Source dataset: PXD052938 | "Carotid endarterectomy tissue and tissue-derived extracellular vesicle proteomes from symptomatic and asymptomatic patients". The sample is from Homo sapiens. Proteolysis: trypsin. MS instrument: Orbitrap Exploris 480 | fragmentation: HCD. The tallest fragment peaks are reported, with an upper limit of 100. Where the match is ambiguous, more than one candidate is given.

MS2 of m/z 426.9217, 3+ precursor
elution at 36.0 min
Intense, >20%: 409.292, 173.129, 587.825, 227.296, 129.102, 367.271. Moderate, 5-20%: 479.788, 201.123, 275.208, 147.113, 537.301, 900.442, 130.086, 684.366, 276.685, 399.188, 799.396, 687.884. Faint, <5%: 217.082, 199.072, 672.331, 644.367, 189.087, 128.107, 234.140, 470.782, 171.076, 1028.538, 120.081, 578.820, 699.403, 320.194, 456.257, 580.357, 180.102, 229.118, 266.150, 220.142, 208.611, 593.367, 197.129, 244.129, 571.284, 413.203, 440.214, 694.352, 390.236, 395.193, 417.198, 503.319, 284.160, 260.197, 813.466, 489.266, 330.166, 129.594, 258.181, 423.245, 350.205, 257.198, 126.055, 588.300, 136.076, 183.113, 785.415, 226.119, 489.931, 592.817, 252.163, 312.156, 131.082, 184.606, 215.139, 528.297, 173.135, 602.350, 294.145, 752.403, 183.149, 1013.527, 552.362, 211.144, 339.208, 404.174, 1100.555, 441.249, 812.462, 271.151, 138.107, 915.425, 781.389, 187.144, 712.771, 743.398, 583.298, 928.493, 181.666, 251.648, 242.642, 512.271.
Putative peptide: GGRVPLPINDLK (90%)
Intensity explained: 11%
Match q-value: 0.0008
Protein: Epsilon-sarcoglycan (SGCE, O43556)
Location: 208-219
Neutral mass: 1277.743 Da
Residues whose order the peaks leave open: G1-R3, V4-P5, N9-D10
Peak labels:
129.102  y1-H2O
130.086  y1-NH3
147.113  y1
234.140  b5(2+)
260.197  y2
271.151  b3
339.208  b7(2+)
350.205  y6(2+)
489.266  y4
552.362  a6
580.357  b6
602.350  y5
699.403  y6
Looks chimeric with: TVESITDIRADIDKK [z=4] - b2 201.123, y2 275.208, b3 330.166, y3 390.236, b4 417.198, y4 503.319